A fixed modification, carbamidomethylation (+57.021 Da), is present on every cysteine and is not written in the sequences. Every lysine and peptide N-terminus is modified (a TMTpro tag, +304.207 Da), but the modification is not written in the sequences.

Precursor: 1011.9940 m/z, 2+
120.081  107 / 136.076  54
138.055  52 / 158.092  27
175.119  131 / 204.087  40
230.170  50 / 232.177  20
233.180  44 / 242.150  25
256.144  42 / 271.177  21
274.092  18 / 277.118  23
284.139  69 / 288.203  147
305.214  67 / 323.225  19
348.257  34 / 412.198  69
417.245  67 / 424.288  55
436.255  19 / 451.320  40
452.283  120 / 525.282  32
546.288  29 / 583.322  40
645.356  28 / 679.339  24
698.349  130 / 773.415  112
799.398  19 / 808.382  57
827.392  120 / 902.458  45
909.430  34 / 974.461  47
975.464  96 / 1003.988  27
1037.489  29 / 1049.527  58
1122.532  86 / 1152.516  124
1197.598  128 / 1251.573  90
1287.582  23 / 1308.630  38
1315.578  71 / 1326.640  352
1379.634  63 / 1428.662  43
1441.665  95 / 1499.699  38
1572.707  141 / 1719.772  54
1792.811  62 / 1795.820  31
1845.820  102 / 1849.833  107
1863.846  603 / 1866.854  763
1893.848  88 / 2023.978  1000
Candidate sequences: {"FMDEFFEQVEEIR": "99%"}
Molecular formula: C86[13C]7H136N18[15N]2O28S; Stretches of unproven order: none
Ions assigned: {"y1": 175.12, "y2": 288.20, "y3": 417.25, "y4": 546.29, "y5": 645.36, "y6": 773.42, "y7": 902.46, "y8": 1049.53, "b1": 452.28, "b2": 583.32, "b3": 698.35, "b4": 827.39, "b5": 974.46, "y1-NH3": 158.09, "y2-NH3": 271.18, "a1": 424.29, "a4": 799.40, "imm. F": 120.08, "cleaved tag": 305.21}

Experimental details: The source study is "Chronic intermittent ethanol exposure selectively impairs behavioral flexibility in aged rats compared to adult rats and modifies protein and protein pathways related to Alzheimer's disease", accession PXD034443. organism=Rattus norvegicus. The sample: material: hippocampus; time: aged (70 weeks old at start); tmt mix: ethanol gavage and water gavage rats; fraction: 21. The digesting enzyme was trypsin. Acquisition was done on Q Exactive HF.